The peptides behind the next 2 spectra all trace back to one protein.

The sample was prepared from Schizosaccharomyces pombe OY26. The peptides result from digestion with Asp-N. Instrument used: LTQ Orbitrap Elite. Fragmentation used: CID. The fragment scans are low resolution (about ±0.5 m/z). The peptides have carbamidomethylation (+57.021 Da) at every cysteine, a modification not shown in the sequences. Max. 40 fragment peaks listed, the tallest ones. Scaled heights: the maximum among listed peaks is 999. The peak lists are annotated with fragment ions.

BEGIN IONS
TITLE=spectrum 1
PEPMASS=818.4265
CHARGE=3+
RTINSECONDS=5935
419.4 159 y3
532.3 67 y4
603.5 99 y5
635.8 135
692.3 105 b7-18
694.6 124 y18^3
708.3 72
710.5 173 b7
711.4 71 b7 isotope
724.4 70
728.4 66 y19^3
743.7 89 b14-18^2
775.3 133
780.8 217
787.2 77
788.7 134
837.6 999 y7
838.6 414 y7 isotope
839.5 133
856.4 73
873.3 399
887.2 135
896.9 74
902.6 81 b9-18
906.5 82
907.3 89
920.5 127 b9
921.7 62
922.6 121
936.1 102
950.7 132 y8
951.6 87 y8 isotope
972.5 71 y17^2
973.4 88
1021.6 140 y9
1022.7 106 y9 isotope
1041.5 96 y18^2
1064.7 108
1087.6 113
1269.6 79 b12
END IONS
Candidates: {"DGVTHTVPIYEGYALPHAIMRL": "99%"}

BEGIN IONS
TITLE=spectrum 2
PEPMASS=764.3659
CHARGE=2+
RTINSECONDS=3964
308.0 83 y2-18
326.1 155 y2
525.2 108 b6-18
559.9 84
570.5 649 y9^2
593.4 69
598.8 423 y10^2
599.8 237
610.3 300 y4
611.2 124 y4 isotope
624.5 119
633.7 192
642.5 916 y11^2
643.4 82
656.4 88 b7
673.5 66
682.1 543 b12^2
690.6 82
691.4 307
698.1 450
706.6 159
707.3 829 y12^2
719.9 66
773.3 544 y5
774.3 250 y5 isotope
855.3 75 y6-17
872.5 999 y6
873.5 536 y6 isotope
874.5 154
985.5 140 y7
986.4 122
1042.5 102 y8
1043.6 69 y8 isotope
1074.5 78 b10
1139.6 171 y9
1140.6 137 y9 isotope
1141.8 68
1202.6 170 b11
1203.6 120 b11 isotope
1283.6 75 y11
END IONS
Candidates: {"DESGPGIVYRKCF": "99%"}

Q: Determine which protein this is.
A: Actin (act1, P10989).

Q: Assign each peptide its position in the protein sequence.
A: DGVTHTVPIYEGYALPHAIMRL (157-178), DESGPGIVYRKCF (363-375).

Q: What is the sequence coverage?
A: In residues: 35 of 375, or 9%.